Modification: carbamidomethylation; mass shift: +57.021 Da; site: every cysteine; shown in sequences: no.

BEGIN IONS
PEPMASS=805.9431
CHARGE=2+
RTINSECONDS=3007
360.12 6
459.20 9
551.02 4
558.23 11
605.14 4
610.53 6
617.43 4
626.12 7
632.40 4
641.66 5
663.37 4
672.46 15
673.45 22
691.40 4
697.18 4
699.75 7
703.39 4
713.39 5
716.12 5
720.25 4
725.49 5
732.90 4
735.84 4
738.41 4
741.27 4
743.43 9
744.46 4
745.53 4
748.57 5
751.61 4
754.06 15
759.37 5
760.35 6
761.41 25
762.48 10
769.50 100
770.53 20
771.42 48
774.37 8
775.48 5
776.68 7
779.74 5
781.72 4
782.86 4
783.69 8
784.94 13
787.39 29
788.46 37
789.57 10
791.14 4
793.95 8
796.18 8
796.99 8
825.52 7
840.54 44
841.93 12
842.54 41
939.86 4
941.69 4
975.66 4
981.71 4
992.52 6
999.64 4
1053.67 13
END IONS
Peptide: (fo)-SPFVVNVAPPLDLSK
Assignment confidence: good
Modifications: formylation on the N-terminus
Theoretical neutral mass: 1609.8716 Da
Mass error: +0.1 ppm
Species: Homo sapiens
Fragment matches:
b3 360.12
b4 459.20
b5 558.23
y6 or b6 672.46
a7 743.43
y7 769.50
y7 isotope 770.53
b7 771.42
b8-NH3 825.52
y8 840.54
b8 842.54
y10 1053.67

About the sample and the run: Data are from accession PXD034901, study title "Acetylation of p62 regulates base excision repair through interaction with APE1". Sample species: Homo sapiens. The peptides come from proteins digested with trypsin. The measurements used LTQ Orbitrap Elite as the mass spectrometer and CID for fragmentation. The fragment scans are low resolution (about ±0.5 m/z).